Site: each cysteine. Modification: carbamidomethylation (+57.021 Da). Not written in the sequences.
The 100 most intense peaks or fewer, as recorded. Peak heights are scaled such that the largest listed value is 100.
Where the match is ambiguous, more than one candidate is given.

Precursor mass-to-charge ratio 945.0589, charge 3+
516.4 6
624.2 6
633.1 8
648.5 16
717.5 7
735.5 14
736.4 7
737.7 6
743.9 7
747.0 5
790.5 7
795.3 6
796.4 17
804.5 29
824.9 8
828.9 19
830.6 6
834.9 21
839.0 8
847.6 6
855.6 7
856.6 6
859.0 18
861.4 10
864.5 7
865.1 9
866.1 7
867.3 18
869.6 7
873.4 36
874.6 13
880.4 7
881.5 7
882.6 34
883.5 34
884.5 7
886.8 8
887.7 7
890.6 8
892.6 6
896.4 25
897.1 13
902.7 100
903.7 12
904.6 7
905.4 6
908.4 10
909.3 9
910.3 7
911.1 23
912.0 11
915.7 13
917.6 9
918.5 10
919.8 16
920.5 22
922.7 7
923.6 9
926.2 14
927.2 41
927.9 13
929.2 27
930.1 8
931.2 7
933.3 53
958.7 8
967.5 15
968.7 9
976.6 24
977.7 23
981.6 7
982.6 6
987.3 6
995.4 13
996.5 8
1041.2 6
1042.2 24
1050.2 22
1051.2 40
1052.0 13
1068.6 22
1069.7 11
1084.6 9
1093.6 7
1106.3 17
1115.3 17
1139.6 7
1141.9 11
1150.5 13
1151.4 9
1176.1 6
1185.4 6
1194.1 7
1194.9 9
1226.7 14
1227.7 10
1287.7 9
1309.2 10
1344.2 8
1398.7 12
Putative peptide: none found
Neutral mass: 2832.155 Da

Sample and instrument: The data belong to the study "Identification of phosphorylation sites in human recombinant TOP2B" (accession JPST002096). The sample analysed here came from Homo sapiens. Experimental condition: strain: HEK293 (protein source); material: recombinant deubiquitinated TOP2B protein, gel band; method: nano C18 LC-MS/MS, LTQ-Orbitrap Velos Pro, CID top-10. Enzyme used for proteolysis: trypsin. Acquired with CID fragmentation. Fragment m/z values are accurate only to about 0.5.